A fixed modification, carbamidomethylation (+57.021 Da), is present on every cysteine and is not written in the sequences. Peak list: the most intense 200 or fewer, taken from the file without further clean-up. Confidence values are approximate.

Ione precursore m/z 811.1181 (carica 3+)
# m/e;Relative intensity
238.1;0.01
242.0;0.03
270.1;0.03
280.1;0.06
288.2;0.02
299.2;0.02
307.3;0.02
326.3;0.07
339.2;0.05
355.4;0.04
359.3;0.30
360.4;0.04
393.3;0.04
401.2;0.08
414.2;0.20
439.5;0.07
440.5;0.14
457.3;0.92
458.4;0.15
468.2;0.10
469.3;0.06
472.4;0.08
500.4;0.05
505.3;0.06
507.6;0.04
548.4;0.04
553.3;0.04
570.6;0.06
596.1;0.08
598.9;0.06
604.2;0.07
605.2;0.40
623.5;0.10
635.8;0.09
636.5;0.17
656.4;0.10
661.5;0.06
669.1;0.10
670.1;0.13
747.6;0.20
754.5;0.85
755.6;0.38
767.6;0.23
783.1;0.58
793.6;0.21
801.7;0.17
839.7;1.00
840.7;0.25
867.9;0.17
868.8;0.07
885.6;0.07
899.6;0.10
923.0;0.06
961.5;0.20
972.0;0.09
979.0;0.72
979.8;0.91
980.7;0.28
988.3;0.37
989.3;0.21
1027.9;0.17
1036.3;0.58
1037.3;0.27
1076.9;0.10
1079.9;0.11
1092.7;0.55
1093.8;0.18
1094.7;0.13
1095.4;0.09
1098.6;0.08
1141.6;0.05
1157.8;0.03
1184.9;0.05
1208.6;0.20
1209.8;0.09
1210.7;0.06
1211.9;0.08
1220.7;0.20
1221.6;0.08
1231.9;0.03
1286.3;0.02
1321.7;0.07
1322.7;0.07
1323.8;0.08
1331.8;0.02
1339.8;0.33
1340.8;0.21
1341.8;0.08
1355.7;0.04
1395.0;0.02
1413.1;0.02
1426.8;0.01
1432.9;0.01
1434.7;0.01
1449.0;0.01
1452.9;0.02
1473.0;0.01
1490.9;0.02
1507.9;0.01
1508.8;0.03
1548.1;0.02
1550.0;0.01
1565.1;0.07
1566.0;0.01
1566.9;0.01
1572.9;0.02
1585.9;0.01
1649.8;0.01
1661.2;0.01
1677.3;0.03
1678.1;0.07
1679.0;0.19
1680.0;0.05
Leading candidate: QILLGPNTGLSGGMPGALPSLPGK(carb)I, fairly confident, 90%
Modified residues: carbamylation on K24 | Theoretical neutral mass: 2430.3305 Da | Cleavages seen: 10 of 24 | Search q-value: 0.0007 | Order not fixed by the main ion series: Q1-I2, G5-G13, P15-G16, P19-L21, G23-I25
Annotated peaks:
mz,ion
242.0,b2+
355.4,b3+
440.5,a4+ or y4-NH3+
457.3,y4+
458.4,y4+ iso1
468.2,b4+
553.3,y5-NH3+
596.1,b13-H2O++
605.2,b13++
747.6,b16++
754.5,y7+
755.6,y7+ iso1
783.1,b17++
839.7,b18++
979.0,b21-H2O++
988.3,b21++
1027.9,b22-H2O++
1036.3,b22++
1092.7,y11+
1093.8,y11+ iso1
1141.6,b24-H2O++
1208.6,b13+
1209.8,b13+ iso1
1321.7,b14-H2O+
1339.8,b14+
1340.8,b14+ iso1
1678.1,b18+
1679.0,y18-NH3+
1680.0,y18-NH3+ iso1

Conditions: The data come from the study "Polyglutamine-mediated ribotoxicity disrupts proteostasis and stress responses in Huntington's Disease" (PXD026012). Species in the dataset: Homo sapiens and Mus musculus. Sample details: method: CID, ion trap MS/MS peak list (MaxQuant). The sample was digested using trypsin. Expect fragment mass errors of up to 0.5 m/z.